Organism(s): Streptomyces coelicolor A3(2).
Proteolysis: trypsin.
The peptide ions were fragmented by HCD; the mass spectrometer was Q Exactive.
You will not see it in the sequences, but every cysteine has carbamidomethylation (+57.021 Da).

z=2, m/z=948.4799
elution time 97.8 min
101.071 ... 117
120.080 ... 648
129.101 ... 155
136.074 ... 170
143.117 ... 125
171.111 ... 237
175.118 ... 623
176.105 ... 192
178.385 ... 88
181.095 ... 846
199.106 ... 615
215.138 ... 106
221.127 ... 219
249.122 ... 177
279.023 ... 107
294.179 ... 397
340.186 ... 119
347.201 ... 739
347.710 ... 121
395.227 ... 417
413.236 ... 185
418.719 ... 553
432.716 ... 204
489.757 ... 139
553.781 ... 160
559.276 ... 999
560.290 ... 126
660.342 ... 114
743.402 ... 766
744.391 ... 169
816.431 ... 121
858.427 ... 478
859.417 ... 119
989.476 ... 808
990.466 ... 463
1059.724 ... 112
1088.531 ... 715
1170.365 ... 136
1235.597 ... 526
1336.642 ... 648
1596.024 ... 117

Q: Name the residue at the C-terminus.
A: Arginine (R)

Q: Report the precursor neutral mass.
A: It is 1894.945 Da, since (m/z − 1.00728) × 2 gives that value.

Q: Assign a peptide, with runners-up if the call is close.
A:
1. FTPTLTFVMDALPDTAR [firm]

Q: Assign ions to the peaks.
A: 559.276 -> y5, 181.095 -> TP-H2O internal, 989.476 -> y9, 743.402 -> y7, 347.201 -> y3, 1088.531 -> y10, 120.080 -> imm. F, 1336.642 -> y12, 175.118 -> y1, 199.106 -> TP internal, 1235.597 -> y11, 858.427 -> y8, 171.111 -> TP-CO internal, 221.127 -> a2, 413.236 -> TPTL internal, 249.122 -> b2, 215.138 -> TL internal

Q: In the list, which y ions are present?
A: y1, y3, y5, y7, y8, y9, y10, y11 and y12.

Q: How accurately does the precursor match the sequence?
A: The expected m/z is 948.4822, making the error -2.4 ppm.

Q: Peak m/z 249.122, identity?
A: At m/z 249.122: b2, corresponding to the first 2 residues (FT), charge 1+.

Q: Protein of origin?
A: Ribosome-binding factor A (rbfA, Q9Z527), residues 88 to 104.